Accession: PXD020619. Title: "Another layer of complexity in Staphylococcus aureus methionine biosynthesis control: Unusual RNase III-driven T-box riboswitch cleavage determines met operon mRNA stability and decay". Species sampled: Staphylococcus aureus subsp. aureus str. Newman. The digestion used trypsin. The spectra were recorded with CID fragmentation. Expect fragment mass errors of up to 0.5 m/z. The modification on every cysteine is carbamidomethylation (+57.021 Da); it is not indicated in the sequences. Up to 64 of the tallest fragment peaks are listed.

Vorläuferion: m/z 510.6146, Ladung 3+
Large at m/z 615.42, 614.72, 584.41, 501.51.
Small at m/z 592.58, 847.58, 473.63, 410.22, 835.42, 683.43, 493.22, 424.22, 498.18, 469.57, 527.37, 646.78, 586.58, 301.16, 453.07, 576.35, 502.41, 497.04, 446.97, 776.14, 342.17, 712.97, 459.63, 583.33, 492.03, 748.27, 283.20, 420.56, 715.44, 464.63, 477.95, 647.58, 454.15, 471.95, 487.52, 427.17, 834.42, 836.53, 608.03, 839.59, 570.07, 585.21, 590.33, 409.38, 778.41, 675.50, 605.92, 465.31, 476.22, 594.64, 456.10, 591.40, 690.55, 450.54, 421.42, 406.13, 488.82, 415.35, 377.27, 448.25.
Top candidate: DGQPVDK[Label:13C(6)15N(2)]VVGFQPK[Label:13C(6)15N(2)] [very strong]
PTMs: a heavy SILAC label on K7 and a heavy SILAC label on K14 | Molecular formula: C56[13C]12H108N14[15N]4O21 | Matched intensity: 39% | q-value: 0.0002
Fragment matches:
283.20  b3-H2O
301.16  b3
424.22  b8²⁺
473.63  b9²⁺
493.22  b10-H2O²⁺
527.37  y4
584.41  y5
615.42  y11²⁺
683.43  y6
847.58  b8